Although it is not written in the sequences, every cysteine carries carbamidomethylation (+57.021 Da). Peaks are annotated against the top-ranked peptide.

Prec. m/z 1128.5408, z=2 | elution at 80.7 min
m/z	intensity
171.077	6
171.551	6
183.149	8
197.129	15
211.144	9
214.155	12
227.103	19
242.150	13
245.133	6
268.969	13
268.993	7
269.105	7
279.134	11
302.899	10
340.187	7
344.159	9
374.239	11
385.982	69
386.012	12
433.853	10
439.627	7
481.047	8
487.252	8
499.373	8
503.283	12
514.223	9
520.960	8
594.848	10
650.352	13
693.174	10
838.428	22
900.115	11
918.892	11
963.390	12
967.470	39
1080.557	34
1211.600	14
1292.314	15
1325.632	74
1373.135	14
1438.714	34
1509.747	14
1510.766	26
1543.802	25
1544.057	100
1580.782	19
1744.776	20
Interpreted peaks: 374.239 is y(3) +NLK, 503.283 is y(4) +E, 650.352 is y(5) +F, 838.428 is y(7) +TS, 967.470 is y(8) +E, 1080.557 is y(9) +I, 1211.600 is y(10) +M, 1325.632 is y(11) +N, 1438.714 is y(12) +L, 1509.747 is y(13) +A, 1580.782 is y(14) +A
Top candidate: VGSSTDEAALNMIETSFENLK
ID confidence: 0.99
Formula: C95H154N24O37S
Monoisotopic mass: 2255.0627 Da
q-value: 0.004
Neutral mass: 2255.067 Da

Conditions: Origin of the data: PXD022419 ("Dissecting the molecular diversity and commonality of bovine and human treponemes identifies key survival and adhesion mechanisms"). Sample details: organism: Treponema phagedenis; material: cell pellet. The protease here was trypsin. Instrument used: Q Exactive.